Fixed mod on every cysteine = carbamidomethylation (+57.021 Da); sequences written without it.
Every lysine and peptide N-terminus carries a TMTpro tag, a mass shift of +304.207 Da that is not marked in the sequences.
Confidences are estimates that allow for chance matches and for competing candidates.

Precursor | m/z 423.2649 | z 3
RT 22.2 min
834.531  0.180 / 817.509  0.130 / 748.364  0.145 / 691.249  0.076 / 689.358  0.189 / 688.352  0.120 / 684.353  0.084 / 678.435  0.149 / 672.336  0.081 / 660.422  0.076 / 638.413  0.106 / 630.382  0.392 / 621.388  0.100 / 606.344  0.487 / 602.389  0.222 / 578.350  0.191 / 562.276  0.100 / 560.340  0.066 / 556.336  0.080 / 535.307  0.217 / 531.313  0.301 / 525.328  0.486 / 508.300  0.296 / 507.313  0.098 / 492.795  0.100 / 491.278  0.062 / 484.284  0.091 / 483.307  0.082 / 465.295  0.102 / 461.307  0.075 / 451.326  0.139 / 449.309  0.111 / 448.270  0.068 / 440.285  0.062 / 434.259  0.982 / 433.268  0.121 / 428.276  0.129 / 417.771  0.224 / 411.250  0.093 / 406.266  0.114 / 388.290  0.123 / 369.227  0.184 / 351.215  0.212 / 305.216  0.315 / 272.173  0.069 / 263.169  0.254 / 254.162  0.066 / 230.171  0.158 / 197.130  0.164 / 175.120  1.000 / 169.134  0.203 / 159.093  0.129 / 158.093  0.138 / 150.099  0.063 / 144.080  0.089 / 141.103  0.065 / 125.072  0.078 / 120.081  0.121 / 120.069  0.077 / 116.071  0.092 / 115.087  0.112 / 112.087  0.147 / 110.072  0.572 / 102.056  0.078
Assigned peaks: 175.120 y1+ +R; 428.276 y3+ +PR; 525.328 y4+ +P; 263.169 y4++; 638.413 y5+ +L; 834.531 y7+ +PV; 417.771 y7++; 434.259 b1+ +E; 531.313 b2+ +P; 630.382 b3+ +V; 158.093 y1-NH3+; 411.250 y3-NH3+; 508.300 y4-NH3+; 621.388 y5-NH3+; 817.509 y7-NH3+; 406.266 a1+; 602.389 a3+; 169.134 internal PV-CO; 197.130 internal PV; 254.162 internal PR; 351.215 internal PPR; 660.422 internal PVLPPR; 102.056 imm. E; 112.087 imm. R-NH3; 305.216 intact tag
Top candidate: EPVLPPRR
Confidence in the match: 99%
Modified residues: only the fixed ones
Calculated monoisotopic mass: 1266.7733 Da
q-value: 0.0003
Source protein: NADH dehydrogenase [ubiquinone] 1 beta subcomplex subunit 6 (Ndufb6, Q3UIU2)
Organism: Mus musculus
Residues whose order the peaks leave open: P6-R7

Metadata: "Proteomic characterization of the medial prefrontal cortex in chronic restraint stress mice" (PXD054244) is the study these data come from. The material is from Mus musculus. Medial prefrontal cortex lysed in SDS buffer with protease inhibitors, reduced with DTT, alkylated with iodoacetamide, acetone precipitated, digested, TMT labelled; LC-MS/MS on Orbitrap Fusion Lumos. The sample: material: medial prefrontal cortex. Protease: trypsin. Which instrument? Orbitrap Fusion Lumos.